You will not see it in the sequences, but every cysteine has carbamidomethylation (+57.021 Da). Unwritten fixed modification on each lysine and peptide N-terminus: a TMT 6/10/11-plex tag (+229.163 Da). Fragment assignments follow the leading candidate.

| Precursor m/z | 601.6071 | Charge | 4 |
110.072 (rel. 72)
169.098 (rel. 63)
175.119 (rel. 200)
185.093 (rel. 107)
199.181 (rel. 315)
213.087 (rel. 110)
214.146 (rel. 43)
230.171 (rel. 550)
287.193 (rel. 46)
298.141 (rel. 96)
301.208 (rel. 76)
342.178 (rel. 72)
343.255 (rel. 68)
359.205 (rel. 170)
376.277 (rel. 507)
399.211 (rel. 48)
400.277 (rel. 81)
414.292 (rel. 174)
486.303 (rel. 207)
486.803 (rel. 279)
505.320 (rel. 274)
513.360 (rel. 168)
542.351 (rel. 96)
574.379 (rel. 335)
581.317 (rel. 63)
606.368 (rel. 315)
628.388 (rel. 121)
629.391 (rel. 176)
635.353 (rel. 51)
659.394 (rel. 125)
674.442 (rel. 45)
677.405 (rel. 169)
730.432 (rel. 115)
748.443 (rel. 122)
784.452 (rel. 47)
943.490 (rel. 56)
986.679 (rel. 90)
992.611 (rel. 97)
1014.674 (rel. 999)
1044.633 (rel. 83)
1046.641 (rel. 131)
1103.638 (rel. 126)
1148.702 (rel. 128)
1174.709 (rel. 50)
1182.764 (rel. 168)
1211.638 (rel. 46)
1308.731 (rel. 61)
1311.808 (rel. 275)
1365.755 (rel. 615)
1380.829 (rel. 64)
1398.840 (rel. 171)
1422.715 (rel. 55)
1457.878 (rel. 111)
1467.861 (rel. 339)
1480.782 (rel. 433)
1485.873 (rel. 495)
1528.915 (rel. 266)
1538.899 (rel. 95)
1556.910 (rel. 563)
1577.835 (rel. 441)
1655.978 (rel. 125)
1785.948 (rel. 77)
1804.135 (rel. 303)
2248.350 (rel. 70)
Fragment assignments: 169.098 = internal-PA; 230.171 = tag ion; 298.141 = internal-PAE; 301.208 = b1; 376.277 = y1; 414.292 = b2; 505.320 = y2; 513.360 = b3; 606.368 = y3; 659.394 = y4-18; 677.405 = y4; 730.432 = y5-18; 748.443 = y5; 986.679 = a6; 1014.674 = b6; 1182.764 = b8; 1311.808 = b9; 1380.829 = b10-18; 1398.840 = b10; 1457.878 = a11; 1467.861 = b11-18; 1485.873 = b11; 1528.915 = a12; 1538.899 = b12-18; 1556.910 = b12; 1655.978 = b13
Likeliest peptide: ALVSGKPAESSAVAATEK
Estimated confidence: 0.99
Precursor mass error: +0.2 ppm | Bonds covered: 14 of 17 | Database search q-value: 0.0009 | Protein match: NADH dehydrogenase [ubiquinone] 1 alpha subcomplex subunit 7 (NDUFA7, O95182) | Protein positions: 75-92 | Stretches of unproven order: S4-K6, P7-A8

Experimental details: Species sampled: Homo sapiens. Experimental condition: strain: iPSC line with NKX2-1 GFP and SFTPC tdTomato reporters; material: iPSC-derived alveolar epithelial type 2 cells; genotype: doxycycline-inducible KRAS G12D in AAVS1; extract: whole proteome; tmt mix: doxycycline vs vehicle. Proteolysis was carried out with trypsin. Instrument for these spectra: Q Exactive HF-X. Charge deconvolution was applied to those fragments whose charge was readable.